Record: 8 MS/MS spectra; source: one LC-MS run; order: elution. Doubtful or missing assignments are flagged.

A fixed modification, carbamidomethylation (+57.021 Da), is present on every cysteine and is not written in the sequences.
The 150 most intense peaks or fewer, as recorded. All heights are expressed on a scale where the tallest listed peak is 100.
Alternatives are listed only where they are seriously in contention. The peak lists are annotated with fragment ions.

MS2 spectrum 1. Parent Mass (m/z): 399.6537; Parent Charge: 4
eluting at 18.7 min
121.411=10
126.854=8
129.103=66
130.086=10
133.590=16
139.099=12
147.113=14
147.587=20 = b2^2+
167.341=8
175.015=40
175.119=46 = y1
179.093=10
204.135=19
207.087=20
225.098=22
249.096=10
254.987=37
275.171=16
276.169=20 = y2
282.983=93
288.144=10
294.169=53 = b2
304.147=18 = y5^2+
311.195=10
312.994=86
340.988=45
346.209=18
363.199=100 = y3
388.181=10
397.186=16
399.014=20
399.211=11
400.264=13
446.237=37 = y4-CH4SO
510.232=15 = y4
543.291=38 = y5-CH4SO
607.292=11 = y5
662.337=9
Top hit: RHSHS[+79.9663]HS[+79.9663]PM[+15.9949]STR [0.55] / RHS[+79.9663]HSHS[+79.9663]PM[+15.9949]STR [0.30] / RHS[+79.9663]HS[+79.9663]HSPM[+15.9949]STR [0.10]
Same sequence; the site is what is uncertain.

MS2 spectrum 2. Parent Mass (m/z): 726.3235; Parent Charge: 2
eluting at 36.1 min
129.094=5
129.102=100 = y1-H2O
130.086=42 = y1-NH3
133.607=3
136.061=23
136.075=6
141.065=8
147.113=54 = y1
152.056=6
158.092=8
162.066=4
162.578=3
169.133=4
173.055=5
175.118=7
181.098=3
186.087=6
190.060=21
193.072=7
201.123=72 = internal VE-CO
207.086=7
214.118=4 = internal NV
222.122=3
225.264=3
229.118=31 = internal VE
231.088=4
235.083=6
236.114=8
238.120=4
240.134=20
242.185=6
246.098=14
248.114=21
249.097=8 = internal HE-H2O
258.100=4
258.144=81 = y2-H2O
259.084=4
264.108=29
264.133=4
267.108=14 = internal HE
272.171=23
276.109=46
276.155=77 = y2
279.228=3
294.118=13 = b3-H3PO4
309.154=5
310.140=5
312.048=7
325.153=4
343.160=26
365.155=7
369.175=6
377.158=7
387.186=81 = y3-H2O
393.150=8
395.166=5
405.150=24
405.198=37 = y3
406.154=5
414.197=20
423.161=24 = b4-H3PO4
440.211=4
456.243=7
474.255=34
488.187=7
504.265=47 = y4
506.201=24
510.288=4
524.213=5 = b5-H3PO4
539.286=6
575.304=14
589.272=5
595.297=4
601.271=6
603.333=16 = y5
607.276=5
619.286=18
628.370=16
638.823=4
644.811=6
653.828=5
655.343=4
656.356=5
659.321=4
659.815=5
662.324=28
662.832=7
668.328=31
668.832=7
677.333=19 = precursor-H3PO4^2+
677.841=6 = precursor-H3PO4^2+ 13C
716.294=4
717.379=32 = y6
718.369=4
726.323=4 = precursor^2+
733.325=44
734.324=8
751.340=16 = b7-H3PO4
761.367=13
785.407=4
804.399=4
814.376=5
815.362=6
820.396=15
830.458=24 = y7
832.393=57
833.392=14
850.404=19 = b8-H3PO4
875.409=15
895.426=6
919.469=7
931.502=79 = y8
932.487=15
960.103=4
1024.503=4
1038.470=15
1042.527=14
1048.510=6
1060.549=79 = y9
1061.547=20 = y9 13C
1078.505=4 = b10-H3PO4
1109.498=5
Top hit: S[+79.9663]SHETLNVVEEK [0.55] / SS[+79.9663]HETLNVVEEK [0.40]
Same sequence; the site is what is uncertain.

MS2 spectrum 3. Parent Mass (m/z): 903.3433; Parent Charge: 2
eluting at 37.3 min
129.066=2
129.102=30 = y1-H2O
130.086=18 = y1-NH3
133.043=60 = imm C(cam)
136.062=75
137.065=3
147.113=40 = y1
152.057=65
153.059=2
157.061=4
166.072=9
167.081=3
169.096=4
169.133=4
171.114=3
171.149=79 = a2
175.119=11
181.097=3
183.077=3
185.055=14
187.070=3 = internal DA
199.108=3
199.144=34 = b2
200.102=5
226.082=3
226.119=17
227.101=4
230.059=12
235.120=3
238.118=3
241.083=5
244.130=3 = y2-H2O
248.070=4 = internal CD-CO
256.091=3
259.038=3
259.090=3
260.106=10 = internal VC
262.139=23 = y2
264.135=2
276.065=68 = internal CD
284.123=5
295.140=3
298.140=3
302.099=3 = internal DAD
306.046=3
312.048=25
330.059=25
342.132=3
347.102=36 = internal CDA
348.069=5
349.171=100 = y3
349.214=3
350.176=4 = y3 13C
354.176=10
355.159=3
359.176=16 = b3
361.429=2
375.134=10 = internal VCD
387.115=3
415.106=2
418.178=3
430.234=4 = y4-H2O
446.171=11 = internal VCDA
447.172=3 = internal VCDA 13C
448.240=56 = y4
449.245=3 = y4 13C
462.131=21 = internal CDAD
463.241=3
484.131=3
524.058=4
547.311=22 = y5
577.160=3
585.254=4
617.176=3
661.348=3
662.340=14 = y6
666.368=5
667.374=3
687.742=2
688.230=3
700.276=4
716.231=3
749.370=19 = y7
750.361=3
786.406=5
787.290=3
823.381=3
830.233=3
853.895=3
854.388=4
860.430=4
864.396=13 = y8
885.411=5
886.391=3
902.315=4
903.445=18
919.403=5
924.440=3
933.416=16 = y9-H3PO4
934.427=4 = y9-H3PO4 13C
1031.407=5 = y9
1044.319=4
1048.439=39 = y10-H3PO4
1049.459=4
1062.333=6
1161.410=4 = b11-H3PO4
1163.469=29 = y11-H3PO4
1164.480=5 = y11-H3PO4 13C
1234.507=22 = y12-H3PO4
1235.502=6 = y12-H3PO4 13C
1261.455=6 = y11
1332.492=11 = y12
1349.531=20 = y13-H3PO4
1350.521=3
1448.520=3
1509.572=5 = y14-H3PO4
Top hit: VVCDADDS[+79.9663]DSDVVSDK [0.99]
Bonds covered: 13 of 15
Residues the ladder does not order: none

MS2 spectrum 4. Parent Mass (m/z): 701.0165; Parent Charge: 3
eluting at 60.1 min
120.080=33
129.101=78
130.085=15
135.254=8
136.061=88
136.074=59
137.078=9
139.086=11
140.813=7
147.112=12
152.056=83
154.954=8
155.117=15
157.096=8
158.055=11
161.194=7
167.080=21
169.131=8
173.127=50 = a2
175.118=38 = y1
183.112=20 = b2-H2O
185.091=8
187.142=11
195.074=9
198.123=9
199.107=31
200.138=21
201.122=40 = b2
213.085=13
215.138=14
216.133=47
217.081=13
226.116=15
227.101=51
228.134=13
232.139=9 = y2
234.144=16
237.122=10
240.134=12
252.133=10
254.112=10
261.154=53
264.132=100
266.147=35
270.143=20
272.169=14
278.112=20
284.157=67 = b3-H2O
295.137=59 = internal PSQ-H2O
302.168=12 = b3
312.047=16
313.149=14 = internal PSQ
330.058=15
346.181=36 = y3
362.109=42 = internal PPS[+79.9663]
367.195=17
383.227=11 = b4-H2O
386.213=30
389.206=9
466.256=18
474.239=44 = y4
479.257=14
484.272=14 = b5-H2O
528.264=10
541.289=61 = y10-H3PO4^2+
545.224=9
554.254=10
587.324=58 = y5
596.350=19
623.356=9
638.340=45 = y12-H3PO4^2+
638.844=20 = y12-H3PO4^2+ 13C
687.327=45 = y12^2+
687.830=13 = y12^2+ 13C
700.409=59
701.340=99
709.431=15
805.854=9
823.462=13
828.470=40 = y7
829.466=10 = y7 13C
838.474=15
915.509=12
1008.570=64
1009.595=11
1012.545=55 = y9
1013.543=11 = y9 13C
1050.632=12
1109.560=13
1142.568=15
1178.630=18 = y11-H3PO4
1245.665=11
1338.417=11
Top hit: LSTVTPEPPS[+79.9663]PSQLLQNGR [0.99]
Bonds covered: 10 of 18
Residues the ladder does not order: L1-S2, V4-E7, P8-S10, P11-S12, Q13-L14

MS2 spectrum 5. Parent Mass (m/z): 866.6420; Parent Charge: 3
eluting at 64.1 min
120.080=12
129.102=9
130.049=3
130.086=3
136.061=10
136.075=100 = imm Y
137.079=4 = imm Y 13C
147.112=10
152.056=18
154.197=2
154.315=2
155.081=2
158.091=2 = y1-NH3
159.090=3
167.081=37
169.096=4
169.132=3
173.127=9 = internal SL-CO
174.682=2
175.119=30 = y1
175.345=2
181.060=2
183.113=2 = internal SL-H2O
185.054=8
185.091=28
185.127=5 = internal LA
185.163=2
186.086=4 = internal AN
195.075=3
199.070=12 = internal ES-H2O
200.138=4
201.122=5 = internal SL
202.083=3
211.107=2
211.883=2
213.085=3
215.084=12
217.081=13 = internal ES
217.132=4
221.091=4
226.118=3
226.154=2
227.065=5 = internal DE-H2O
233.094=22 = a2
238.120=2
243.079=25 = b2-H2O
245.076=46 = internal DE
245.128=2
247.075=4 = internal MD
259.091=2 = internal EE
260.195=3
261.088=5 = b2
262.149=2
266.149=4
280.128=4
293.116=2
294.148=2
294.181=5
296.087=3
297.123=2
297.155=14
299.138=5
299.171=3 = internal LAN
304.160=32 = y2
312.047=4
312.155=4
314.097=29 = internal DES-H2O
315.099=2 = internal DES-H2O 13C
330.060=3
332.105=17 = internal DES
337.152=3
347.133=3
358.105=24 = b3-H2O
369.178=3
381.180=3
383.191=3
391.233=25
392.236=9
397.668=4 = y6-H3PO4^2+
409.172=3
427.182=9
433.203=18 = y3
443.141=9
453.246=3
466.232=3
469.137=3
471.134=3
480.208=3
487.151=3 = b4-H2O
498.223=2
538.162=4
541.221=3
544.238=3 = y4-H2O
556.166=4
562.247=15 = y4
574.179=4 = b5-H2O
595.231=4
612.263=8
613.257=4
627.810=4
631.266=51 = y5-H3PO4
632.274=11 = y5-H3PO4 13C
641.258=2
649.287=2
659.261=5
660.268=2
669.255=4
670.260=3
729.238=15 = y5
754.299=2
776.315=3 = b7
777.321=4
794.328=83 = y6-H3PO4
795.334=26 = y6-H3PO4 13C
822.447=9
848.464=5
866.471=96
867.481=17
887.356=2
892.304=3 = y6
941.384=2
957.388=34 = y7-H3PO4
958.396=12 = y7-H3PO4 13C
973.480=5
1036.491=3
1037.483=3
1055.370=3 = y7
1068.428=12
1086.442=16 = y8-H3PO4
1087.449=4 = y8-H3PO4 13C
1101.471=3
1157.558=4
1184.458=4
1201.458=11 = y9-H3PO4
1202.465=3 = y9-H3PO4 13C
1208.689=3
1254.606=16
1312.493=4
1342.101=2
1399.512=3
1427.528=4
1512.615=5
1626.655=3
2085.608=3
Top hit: EMDESLANLS[+79.9663]EDEYYS[+79.9663]EEER [0.80] / EMDES[+79.9663]LANLSEDEYYS[+79.9663]EEER [0.20]
Same sequence; the site is what is uncertain.

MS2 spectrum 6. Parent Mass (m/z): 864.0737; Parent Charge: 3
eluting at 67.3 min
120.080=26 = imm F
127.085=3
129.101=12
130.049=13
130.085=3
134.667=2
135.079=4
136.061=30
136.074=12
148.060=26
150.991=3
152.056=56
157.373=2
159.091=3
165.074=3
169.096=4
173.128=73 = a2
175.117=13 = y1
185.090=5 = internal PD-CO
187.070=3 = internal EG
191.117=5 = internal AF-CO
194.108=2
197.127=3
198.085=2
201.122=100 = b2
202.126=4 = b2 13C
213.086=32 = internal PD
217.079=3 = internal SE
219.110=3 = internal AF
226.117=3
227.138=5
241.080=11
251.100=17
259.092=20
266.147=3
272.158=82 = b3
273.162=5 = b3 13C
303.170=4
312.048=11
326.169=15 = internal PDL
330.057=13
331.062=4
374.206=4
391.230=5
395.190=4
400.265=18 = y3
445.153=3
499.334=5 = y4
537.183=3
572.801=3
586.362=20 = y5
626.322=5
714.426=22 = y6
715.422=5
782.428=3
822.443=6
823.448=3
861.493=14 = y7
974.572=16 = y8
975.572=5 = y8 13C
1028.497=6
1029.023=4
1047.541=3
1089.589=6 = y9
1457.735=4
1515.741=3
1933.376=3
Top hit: SLAFPDLSEGSS[+79.9663]TEDLFQSVKPR [0.30] / SLAFPDLS[+79.9663]EGSSTEDLFQSVKPR [0.25] / SLAFPDLSEGS[+79.9663]STEDLFQSVKPR [0.20] / SLAFPDLSEGSST[+79.9663]EDLFQSVKPR [0.10]
Same sequence; the site is what is uncertain.

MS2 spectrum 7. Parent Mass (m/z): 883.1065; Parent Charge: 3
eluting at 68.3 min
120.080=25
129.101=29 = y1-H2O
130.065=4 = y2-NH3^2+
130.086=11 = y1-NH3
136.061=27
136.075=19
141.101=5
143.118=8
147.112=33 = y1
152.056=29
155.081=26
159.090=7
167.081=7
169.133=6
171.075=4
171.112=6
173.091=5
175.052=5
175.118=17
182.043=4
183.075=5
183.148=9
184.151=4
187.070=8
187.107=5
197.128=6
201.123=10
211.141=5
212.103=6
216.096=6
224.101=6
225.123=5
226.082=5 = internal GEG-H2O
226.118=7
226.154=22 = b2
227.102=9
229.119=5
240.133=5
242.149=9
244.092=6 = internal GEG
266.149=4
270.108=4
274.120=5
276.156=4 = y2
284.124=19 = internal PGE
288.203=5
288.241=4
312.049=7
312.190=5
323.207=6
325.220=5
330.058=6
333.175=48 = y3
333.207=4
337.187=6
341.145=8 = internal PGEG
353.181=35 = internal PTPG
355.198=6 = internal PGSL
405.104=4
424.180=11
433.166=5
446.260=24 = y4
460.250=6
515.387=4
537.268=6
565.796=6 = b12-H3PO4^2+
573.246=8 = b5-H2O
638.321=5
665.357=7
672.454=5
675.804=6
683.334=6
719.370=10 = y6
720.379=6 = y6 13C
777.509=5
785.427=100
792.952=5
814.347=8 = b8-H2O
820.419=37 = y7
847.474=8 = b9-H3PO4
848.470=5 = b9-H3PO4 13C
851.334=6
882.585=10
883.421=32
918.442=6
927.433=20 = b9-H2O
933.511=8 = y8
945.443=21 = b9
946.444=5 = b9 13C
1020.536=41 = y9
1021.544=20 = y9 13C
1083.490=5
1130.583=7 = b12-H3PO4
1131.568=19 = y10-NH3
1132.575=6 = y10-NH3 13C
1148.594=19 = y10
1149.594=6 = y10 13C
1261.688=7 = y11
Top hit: KPS[+79.9663]PTPGSLPGEGTLQSLTCLIGEK [0.75] / KPSPT[+79.9663]PGSLPGEGTLQSLTCLIGEK [0.15]
Same sequence; the site is what is uncertain.

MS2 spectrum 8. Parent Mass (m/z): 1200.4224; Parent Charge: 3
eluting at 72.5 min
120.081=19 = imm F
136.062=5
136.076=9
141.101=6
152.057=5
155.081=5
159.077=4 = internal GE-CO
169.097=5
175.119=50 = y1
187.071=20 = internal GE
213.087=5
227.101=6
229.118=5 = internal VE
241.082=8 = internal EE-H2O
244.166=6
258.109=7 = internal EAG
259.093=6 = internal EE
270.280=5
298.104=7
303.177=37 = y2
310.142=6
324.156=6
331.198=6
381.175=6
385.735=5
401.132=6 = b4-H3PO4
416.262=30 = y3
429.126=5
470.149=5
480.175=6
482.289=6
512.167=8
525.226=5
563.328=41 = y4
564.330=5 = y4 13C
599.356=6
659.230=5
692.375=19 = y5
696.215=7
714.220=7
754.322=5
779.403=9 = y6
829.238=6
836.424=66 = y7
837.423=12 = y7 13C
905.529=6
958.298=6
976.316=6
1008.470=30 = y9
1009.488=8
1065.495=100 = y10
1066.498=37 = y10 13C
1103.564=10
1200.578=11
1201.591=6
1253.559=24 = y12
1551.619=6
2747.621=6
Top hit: S[+79.9663]DDTS[+79.9663]DEDFVEEAGEEDGGSDGMGGDGSEFLQR [0.25] / SDDTS[+79.9663]DEDFVEEAGEEDGGS[+79.9663]DGMGGDGSEFLQR [0.25] / SDDT[+79.9663]S[+79.9663]DEDFVEEAGEEDGGSDGMGGDGSEFLQR [0.15] / S[+79.9663]DDTSDEDFVEEAGEEDGGS[+79.9663]DGMGGDGSEFLQR [0.15]
Same sequence; the site is what is uncertain.

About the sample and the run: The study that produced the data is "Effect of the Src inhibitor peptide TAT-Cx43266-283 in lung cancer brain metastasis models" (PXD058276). This sample is of Mus musculus origin. The study tests whether the Src inhibitor peptide TAT-Cx43266-283 acts against lung cancer brain metastasis, using cancer stem cells from the murine LLC lung cancer line in vitro and as intracranial implants in immunocompetent mice. Phosphoproteomics of cells or brain tumour tissue was used to find signalling pathways changed by the peptide. The sample was digested using trypsin. Source instrument: Q Exactive.